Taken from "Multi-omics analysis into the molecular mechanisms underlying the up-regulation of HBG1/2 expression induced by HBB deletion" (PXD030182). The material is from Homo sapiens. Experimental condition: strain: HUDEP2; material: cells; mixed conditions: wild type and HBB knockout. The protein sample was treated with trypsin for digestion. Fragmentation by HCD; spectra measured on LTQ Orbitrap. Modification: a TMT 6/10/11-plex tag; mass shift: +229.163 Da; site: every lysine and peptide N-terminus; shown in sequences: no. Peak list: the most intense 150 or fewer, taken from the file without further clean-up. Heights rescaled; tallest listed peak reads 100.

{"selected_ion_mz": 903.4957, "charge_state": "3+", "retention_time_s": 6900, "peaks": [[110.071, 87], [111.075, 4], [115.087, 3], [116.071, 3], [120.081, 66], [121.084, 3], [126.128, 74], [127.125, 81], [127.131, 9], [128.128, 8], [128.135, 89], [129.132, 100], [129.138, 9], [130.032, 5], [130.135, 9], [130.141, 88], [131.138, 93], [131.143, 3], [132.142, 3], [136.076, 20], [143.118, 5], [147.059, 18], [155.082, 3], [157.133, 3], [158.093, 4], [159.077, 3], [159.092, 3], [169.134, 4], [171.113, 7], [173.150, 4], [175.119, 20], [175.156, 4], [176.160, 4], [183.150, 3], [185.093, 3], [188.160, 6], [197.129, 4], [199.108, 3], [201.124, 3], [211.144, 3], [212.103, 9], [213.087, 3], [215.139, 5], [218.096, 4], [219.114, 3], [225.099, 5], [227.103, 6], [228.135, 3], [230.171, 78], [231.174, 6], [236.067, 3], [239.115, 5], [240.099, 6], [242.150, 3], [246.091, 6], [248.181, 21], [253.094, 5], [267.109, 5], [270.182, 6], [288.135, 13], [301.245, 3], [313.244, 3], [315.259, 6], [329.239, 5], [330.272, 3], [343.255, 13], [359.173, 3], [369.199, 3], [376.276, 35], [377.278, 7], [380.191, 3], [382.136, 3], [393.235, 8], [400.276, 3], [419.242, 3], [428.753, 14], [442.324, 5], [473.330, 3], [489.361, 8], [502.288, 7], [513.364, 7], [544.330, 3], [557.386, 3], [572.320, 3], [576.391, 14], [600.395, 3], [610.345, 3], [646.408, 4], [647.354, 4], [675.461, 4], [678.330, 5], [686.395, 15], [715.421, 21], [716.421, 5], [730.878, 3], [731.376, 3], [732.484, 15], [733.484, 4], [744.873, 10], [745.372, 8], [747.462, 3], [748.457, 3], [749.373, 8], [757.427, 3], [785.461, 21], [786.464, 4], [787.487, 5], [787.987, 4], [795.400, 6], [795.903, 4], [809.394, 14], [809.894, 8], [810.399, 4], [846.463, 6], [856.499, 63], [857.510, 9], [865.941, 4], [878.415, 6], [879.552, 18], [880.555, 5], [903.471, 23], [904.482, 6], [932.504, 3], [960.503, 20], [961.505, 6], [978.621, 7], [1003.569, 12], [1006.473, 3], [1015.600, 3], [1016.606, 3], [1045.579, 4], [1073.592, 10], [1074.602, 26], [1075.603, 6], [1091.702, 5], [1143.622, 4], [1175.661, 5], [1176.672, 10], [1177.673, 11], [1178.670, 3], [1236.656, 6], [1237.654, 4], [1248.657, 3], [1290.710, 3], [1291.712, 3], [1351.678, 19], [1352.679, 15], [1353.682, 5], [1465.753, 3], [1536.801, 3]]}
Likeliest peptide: LGLSDMNLYDHELVFGVSLK, probability 99%
Formula: C118[13C]8H200N26[15N]2O35S; Theoretical neutral mass: 2707.4661 Da; Backbone bonds with an ion: 19 of 19; Neutral mass: 2707.465 Da
Peak labels: {"129.132": "reporter ion", "131.138": "reporter ion", "128.135": "reporter ion", "130.141": "reporter ion", "110.071": "imm(H)", "127.125": "reporter ion", "230.171": "tag ion", "126.128": "reporter ion", "120.081": "imm(F)", "376.276": "y1", "715.421": "b5", "136.076": "imm(Y)", "960.503": "b7", "1351.678": "b10", "879.552": "y6", "1352.679": "b10 iso1", "732.484": "y5", "809.394": "b12++", "576.391": "y3", "343.255": "b1", "1073.592": "b8", "744.873": "b11++", "127.131": "reporter ion", "130.135": "reporter ion", "129.138": "reporter ion", "809.894": "b12++ iso1", "489.361": "y2", "128.128": "reporter ion", "745.372": "b11++ iso1", "513.364": "b3", "171.113": "internal-GL", "377.278": "y1 iso1", "978.621": "y7", "231.174": "tag ion iso1", "246.091": "internal-MN", "961.505": "b7 iso1", "846.463": "b6", "1236.656": "b9", "315.259": "a1", "225.099": "internal-DH-CO", "1091.702": "y8", "880.555": "y6 iso1", "143.118": "internal-GL-CO", "716.421": "b5 iso1", "253.094": "internal-DH", "1353.682": "b10 iso2", "239.115": "internal-HE-CO", "267.109": "internal-HE", "1237.654": "b9 iso1", "865.941": "b13++", "675.461": "y4", "810.399": "b12++ iso2", "733.484": "y5 iso1", "218.096": "internal-MN-CO", "111.075": "imm(H) iso1", "382.136": "internal-DHE", "201.124": "internal-LS", "131.143": "reporter ion", "359.173": "internal-MNL", "600.395": "b4", "228.135": "internal-NL", "400.276": "b2", "132.142": "reporter ion iso1", "932.504": "a7", "121.084": "imm(F) iso1", "380.191": "internal-HEL"}